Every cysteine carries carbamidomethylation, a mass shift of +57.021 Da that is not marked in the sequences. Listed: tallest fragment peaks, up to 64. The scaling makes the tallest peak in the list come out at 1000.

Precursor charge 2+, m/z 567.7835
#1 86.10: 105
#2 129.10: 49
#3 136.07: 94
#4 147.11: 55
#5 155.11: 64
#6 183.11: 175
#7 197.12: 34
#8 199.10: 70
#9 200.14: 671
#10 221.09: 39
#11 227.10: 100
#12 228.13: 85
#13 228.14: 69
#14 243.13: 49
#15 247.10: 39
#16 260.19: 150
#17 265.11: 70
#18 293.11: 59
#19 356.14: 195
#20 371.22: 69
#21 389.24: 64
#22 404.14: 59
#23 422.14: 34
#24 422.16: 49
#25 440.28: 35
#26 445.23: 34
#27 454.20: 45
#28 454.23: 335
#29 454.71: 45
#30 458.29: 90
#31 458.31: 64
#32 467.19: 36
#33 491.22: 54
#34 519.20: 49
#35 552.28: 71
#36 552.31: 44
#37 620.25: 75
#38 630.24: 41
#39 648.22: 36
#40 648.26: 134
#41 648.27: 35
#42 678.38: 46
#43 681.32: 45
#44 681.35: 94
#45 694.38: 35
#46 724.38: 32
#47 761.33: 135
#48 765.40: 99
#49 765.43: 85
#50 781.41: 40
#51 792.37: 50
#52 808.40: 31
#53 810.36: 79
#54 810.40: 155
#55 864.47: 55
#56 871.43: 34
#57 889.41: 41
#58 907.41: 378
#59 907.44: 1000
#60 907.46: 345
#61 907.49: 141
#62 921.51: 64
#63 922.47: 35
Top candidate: NLPEEYELK [99%]
Modifications: none | Chemical formula: C51H79N11O18 | Monoisotopic mass: 1133.5605 Da | Precursor error: -7.1 ppm | Protein's organism: Homo sapiens | Precursor neutral mass: 1133.552 Da | Residues the ladder does not order: N1-L2, L8-K9
Labelled peaks:
#1 86.10: 105 immonium L/I
#2 129.10: 49 n/a
#3 136.07: 94 n/a
#4 147.11: 55 n/a
#5 155.11: 64 n/a
#6 183.11: 175 n/a
#7 197.12: 34 n/a
#8 199.10: 70 n/a
#9 200.14: 671 a2
#10 221.09: 39 n/a
#11 227.10: 100 n/a
#12 228.13: 85 n/a
#13 228.14: 69 b2
#14 243.13: 49 n/a
#15 247.10: 39 n/a
#16 260.19: 150 y2
#17 265.11: 70 n/a
#18 293.11: 59 int. EY
#19 356.14: 195 int. PEE
#20 371.22: 69 y3-H2O
#21 389.24: 64 y3
#22 404.14: 59 n/a
#23 422.14: 34 n/a
#24 422.16: 49 n/a
#25 440.28: 35 n/a
#26 445.23: 34 y7-H2O(2+)
#27 454.20: 45 n/a
#28 454.23: 335 b4
#29 454.71: 45 n/a
#30 458.29: 90 n/a
#31 458.31: 64 n/a
#32 467.19: 36 n/a
#33 491.22: 54 n/a
#34 519.20: 49 n/a
#35 552.28: 71 n/a
#36 552.31: 44 y4
#37 620.25: 75 n/a
#38 630.24: 41 n/a
#39 648.22: 36 n/a
#40 648.26: 134 int. PEEYE
#41 648.27: 35 n/a
#42 678.38: 46 n/a
#43 681.32: 45 n/a
#44 681.35: 94 y5
#45 694.38: 35 n/a
#46 724.38: 32 n/a
#47 761.33: 135 int. PEEYEL
#48 765.40: 99 n/a
#49 765.43: 85 n/a
#50 781.41: 40 n/a
#51 792.37: 50 y6-H2O
#52 808.40: 31 n/a
#53 810.36: 79 n/a
#54 810.40: 155 y6
#55 864.47: 55 n/a
#56 871.43: 34 n/a
#57 889.41: 41 n/a
#58 907.41: 378 n/a
#59 907.44: 1000 y7
#60 907.46: 345 n/a
#61 907.49: 141 n/a
#62 921.51: 64 n/a
#63 922.47: 35 n/a

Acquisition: Taxonomy: Homo sapiens. Tryptic digest of 4 µg cell lysate injected directly onto a 2 m, 100 µm i.d. monolithic silica C18 capillary column; 8 h gradient at 500 nL/min; TripleTOF 5600; triplicate measurements. Conditions of this sample: strain: induced pluripotent stem cell line 606A1, passage 46; material: cell lysate. Proteins were subjected to digestion with trypsin. MS/MS acquired on TripleTOF 5600.